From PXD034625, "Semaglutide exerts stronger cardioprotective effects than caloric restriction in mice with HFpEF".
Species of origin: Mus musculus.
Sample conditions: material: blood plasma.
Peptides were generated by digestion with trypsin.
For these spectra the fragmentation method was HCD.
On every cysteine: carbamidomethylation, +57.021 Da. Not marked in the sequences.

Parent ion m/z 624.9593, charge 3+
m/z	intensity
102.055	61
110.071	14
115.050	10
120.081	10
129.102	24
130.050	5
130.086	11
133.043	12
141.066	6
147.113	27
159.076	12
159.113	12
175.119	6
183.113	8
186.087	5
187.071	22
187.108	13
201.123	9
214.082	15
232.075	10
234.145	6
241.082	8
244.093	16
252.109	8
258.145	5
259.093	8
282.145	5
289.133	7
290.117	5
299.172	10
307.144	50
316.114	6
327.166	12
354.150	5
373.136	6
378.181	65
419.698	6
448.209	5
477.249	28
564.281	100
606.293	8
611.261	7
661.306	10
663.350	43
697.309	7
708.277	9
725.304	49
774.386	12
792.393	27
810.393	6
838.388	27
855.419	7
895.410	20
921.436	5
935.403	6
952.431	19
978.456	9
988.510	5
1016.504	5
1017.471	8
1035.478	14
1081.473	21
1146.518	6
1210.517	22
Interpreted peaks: 147.113: y1, 307.144: y2, 378.181: y3, 477.249: y4, 564.281: y5, 663.350: y6, 792.393: y7, 921.436: y8, 978.456: y9, 1035.478: y10, 214.082: b2, 327.166: b3, 611.261: b5, 725.304: b6, 838.388: b7, 419.698: b7²⁺, 895.410: b8, 448.209: b8²⁺, 952.431: b9, 1081.473: b10, 1210.517: b11, 129.102: y1-H2O, 130.086: y1-NH3, 289.133: y2-H2O, 290.117: y2-NH3, 774.386: y7-H2O, 1017.471: y10-H2O, 661.306: b6-CH4SO, 708.277: b6-NH3, 354.150: b6-H2O²⁺, 935.403: b9-NH3, 1146.518: b11-CH4SO, 186.087: a2, 299.172: a3, 697.309: a6, 810.393: a7, 115.050: GG internal, 159.076: GE-CO internal, 159.113: VS-CO internal, 187.071: GE internal, 187.108: VS internal, 232.075: AC internal, 241.082: EE-H2O internal, 244.093: GGE internal, 252.109: HN internal, 258.145: SVA internal, 259.093: EE internal, 316.114: GEE internal, 373.136: GGEE internal, 102.055: imm E, 110.071: imm H, 133.043: imm C(cam)
Shortlist:
1. [Formyl]-ANLM[Oxidation]HNLGGEEVSVACK [fair, 80%]
2. [Formyl]-ANLMH[Oxidation]NLGGEEVSVACK [speculative, 5%]
The peaks do not settle the modification site.
Protein's organism: Mus musculus
Precursor neutral mass: 1871.856 Da